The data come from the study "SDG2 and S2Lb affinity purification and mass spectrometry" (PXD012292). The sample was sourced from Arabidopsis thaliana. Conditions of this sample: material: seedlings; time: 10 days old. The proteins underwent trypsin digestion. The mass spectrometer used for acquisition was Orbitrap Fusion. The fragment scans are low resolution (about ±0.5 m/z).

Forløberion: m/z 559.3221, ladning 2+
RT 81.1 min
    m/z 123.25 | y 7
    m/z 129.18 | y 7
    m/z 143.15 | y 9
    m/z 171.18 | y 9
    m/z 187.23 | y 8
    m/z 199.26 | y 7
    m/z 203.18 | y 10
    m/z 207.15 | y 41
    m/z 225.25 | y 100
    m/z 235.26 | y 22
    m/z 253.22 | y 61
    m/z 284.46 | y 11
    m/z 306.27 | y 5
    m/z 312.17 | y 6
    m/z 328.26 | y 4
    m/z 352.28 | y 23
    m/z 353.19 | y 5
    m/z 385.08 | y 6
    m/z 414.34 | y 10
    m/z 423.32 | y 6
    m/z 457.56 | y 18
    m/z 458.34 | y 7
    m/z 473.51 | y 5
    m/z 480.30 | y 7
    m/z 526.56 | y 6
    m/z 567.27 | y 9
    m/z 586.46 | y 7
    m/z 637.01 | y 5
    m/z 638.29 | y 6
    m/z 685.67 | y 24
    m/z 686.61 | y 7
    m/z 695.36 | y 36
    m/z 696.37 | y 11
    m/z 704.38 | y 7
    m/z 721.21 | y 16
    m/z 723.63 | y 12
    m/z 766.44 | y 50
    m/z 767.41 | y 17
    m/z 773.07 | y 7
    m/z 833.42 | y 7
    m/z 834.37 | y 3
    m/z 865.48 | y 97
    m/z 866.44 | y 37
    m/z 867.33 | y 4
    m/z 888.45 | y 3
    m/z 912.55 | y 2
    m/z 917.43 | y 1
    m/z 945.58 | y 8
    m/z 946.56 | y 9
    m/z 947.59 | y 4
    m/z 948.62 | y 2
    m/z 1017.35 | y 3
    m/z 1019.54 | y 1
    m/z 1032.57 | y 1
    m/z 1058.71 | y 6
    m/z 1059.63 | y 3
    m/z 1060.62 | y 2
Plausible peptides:
1. [+26.0157]-LIVAGASAYAR (0.75)
2. other (0.25)
Measured neutral mass: 1116.630 Da
Peak annotations: {"a(2)": 225.25, "b(2)-H2O": 235.26, "b(2)": 253.22, "y(5)²⁺": 284.46, "b(3)": 352.28, "b(3) 13C": 353.19, "b(4)": 423.32, "y(5)": 567.27, "y(7)": 695.36, "y(7) 13C": 696.37, "y(8)": 766.44, "y(8) 13C": 767.41, "y(9)": 865.48, "y(9) 13C": 866.44}